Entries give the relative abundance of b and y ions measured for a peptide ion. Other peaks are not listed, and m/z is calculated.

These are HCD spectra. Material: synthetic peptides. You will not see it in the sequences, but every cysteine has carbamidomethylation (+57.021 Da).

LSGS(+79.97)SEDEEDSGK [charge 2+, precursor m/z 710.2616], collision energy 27
147.1128 190 y1
201.1234 989 b2
204.1343 140 y2
291.1663 579 y3
406.1932 420 y4
535.2358 400 y5
610.2036 160 y11++
653.7195 829 y12++
664.2784 460 y6
779.3054 999 y7
908.3480 649 y8
995.3800 839 y9
1129.3569 190 b10
1162.3783 140 y10
1219.3998 929 y11
1306.4319 639 y12

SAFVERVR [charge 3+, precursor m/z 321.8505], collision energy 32
159.0764 240 b2
175.1190 849 y1
215.6479 190 y3++
274.1874 150 y2
280.1692 100 y4++
329.7034 480 y5++
403.2376 999 y6++
430.2885 40 y3
438.7561 340 y7++
559.3311 110 y4
658.3995 110 y5

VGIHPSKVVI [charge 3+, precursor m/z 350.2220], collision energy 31
132.1019 879 y1
157.0972 200 b2
204.1237 70 b4++
231.1703 879 y2
252.6501 30 b5++
270.1812 30 b3
321.7129 200 y6++
360.2136 430 b7++
390.2423 889 y7++
407.2401 260 b4
409.7478 290 b8++
458.3337 160 y4
475.2951 230 y9++
504.2929 40 b5
545.3657 230 y5
642.4185 999 y6
719.4199 849 b7
779.4774 70 y7
818.4883 200 b8

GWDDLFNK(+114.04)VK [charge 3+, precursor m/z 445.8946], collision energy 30
147.1128 310 y1
244.1080 789 b2
244.6632 10 y3++
246.1812 340 y2
301.6847 20 y4++
359.1350 110 b3
375.2189 50 y5++
431.7609 50 y6++
474.1619 180 b4
488.3191 400 y3
546.7878 20 y8++
587.2460 110 b5
602.3621 999 y4
749.4304 749 y5
862.5145 120 y6

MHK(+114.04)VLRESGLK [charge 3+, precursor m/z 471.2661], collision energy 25
147.1128 110 y1
269.1067 280 b2
345.2007 10 y6++
401.7427 10 y7++
404.2504 20 y4
440.2527 10 b6++
451.2769 70 y8++
504.7740 20 b7++
511.2446 30 b3
533.2930 10 y5
548.2900 10 b8++
572.3458 999 y9++
576.8008 200 b9++
633.3428 280 b10++
640.8753 719 y10++
1152.5942 20 b9

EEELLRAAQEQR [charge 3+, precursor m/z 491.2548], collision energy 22
175.1190 10 y1
259.0925 40 b2
280.6430 30 y4++
303.1775 60 y2
316.1616 10 y5++
421.2243 60 b7++
429.7307 599 y7++
432.2201 120 y3
486.2727 999 y8++
542.8147 460 y9++
560.2787 240 y4
607.3360 490 y10++
631.3158 40 y5
671.8573 30 y11++
702.3529 30 y6

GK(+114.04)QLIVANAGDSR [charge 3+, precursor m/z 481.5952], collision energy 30
175.1190 100 y1
253.1219 30 y5++
262.1510 899 y2
300.1666 100 b2
310.1433 30 y6++
327.7003 50 b5++
377.1779 120 y3
377.2345 30 b6++
428.2252 220 b3
434.1994 659 y4
505.2365 609 y5
541.3093 599 b4
619.2794 999 y6
654.3933 769 b5
690.3165 879 y7
753.4617 280 b6
789.3849 430 y8
824.4988 100 b7
902.4690 30 y9

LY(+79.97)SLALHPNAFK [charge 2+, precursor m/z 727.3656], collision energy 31
147.1128 130 y1
294.1812 130 y2
357.1210 549 b2
365.2183 70 y3
444.1530 509 b3
449.2507 20 y8++
479.2613 100 y4
545.2601 40 b9++
549.3087 100 y10++
557.2371 150 b4
576.3140 999 y5
580.7786 110 b10++
628.2742 170 b5
670.8235 140 y11++
713.3729 470 y6
741.3583 70 b6
826.4570 320 y7
878.4172 230 b7
897.4941 460 y8
1010.5782 150 y9
1089.5128 40 b9
1097.6102 400 y10
1160.5499 80 b10
1307.6184 70 b11
1340.6399 60 y11

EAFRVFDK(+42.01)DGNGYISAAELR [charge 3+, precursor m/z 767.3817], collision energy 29
175.1190 70 y1
201.0870 40 b2
288.2030 140 y2
417.2456 40 y3
488.2827 130 y4
504.2565 50 b4
518.2665 10 b8++
559.3198 210 y5
575.7800 10 b9++
603.3250 60 b5
646.3519 999 y6
661.3122 20 b11++
689.8229 370 b12++
750.3933 150 b6
759.4359 759 y7
865.4203 180 b7
922.4993 150 y8
979.5208 200 y9
1035.5258 100 b8
1050.5291 30 y18++
1093.5636 30 y10
1150.5527 150 b9
1207.5742 60 b10
1265.6121 30 y12
1321.6172 30 b11
1378.6385 90 b12
1541.7019 40 b13

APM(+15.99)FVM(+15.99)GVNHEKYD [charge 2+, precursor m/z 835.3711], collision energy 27
169.0972 170 b2
297.1081 170 y2
316.1326 180 b3
425.2031 539 y3
463.2010 330 b4
554.2457 210 y4
562.2694 450 b5
623.2732 210 b11++
687.3207 999 b12++
691.3046 230 y5
709.3048 200 b6
751.3262 440 y12++
768.8524 769 b13++
799.8525 909 y13++
805.3475 340 y6
865.3947 160 b8
904.4159 50 y7
961.4374 350 y8
979.4376 70 b9
1108.4728 480 y9
1116.4965 120 b10
1207.5413 220 y10
1245.5391 200 b11
1354.6096 210 y11
1501.6450 110 y12

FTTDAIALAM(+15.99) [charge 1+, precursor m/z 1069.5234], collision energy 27
166.0532 220 y1
237.0903 450 y2
350.1744 280 y3
421.2115 470 y4
465.1980 200 b4
534.2956 210 y5
536.2351 549 b5
649.3192 549 b6
720.3597 999 y7
833.4404 370 b8
904.4775 180 b9

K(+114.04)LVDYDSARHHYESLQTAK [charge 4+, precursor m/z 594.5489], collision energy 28
147.1128 160 y1
218.1499 50 y2
356.2292 140 b2
455.2976 50 b3
470.2427 100 y8++
479.5725 80 b11+++
509.9269 300 y13+++
533.9269 70 b12+++
538.7722 170 y9++
570.3246 70 b4
576.9412 130 b13+++
602.6237 270 y15+++
640.9660 150 y16+++
647.3723 160 y6
650.3256 160 b10++
673.9888 999 y17+++
686.3327 60 b16+++
711.6835 280 y18+++
718.8551 160 b11++
720.8707 60 y12++
764.3868 130 y13++
776.4149 310 y7
903.4319 110 y15++
939.4782 140 y8
960.9454 140 y16++
1010.4796 70 y17++

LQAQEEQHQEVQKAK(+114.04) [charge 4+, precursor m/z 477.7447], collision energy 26
242.1499 879 b2
261.1557 60 y1
313.1870 110 b3
332.1928 80 y2
344.2110 20 y5++
441.2456 30 b4
460.2878 110 y3
472.7616 20 y7++
532.5972 80 y12+++
541.2911 120 y8++
546.7571 20 b9++
556.2763 549 y13+++
570.2882 40 b5
588.3464 110 y4
598.9625 609 y14+++
605.3204 50 y9++
611.2784 220 b10++
660.8126 60 b11++
669.8417 200 y10++
687.4148 40 y5
724.8419 30 b12++
734.3630 999 y11++
798.3923 90 y12++
816.4574 40 y6
833.9108 20 y13++
944.5160 30 y7